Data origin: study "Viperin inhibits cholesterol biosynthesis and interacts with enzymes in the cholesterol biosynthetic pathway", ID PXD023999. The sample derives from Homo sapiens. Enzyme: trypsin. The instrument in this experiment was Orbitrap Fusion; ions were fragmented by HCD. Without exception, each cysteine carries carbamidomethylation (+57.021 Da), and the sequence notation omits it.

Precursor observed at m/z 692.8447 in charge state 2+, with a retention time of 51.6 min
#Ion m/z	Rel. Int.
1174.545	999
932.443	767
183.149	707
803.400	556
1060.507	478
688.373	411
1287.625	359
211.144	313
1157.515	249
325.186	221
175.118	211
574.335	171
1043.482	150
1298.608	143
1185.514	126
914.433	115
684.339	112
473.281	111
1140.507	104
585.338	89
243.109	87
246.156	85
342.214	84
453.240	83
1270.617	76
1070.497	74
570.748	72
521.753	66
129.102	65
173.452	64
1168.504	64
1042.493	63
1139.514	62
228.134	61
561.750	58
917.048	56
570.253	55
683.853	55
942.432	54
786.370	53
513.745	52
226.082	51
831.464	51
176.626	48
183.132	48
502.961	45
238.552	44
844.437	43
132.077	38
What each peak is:
ion	m/z
y1 +R	175.118
y2 +A	246.156
y4 +NL	473.281
y5 +T	574.335
y6 +N	688.373
y7 +D	803.400
y8 +E	932.443
y9 +Q	1060.507
y10 +N	1174.545
y11 +L	1287.625
b2 +PL	211.144
b3 +N	325.186
b4 +Q	453.240
y3-NH3	342.214
y7-NH3	786.370
y8-H2O	914.433
y9-H2O	1042.493
y9-NH3	1043.482
y9-H2O²⁺	521.753
y10-NH3	1157.515
a2	183.149
int LN	228.134
int NQ	243.109
Possible identities: {"PLNQEDNTNLAR": "99%"}
PTMs: none | Precursor error: +0.4 ppm | Intensity explained: 79% | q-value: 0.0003 | From protein: Protein arginine N-methyltransferase 5 (PRMT5, O14744) | Position in protein: 125-136 | Protein's organism: Homo sapiens | Measured neutral mass: 1383.675 Da | Specificity: one end was not made by the enzyme | Residues whose order the peaks leave open: N9-L10